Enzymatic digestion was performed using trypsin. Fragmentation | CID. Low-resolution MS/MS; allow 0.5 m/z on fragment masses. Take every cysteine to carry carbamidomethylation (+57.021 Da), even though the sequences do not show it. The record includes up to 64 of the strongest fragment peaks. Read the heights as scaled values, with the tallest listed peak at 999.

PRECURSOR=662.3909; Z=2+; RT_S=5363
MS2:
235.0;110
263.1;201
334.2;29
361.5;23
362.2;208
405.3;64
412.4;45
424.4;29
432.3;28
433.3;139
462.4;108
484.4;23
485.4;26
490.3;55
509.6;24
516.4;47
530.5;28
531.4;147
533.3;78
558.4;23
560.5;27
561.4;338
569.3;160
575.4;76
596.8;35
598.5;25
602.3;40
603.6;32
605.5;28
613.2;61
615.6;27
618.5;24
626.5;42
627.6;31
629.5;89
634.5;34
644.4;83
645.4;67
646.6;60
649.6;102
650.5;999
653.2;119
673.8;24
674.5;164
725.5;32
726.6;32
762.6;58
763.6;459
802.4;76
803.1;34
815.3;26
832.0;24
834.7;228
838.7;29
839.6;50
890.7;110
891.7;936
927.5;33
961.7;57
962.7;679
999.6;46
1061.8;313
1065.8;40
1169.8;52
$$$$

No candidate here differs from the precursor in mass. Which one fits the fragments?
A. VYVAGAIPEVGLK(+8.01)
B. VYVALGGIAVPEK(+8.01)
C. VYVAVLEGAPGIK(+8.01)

A: VYVAGAIPEVGLK(+8.01). Matched b and y fragment ions: 17 for A, 11 for B and 11 for C.

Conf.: 0.99
What each peak is:
424.4  y4
650.5  y6 +PE
763.6  y7 +I
834.7  y8 +A
891.7  y9 +G
962.7  y10 +A
1061.8  y11 +V
531.4  y11++
263.1  b2 +VY
362.2  b3 +V
433.3  b4 +A
490.3  b5 +G
561.4  b6 +A
674.5  b7 +I
999.6  b10 +PEV
1169.8  b12 +GL
334.2  a3
405.3  a4
462.4  a5
653.2  precursor-H2O++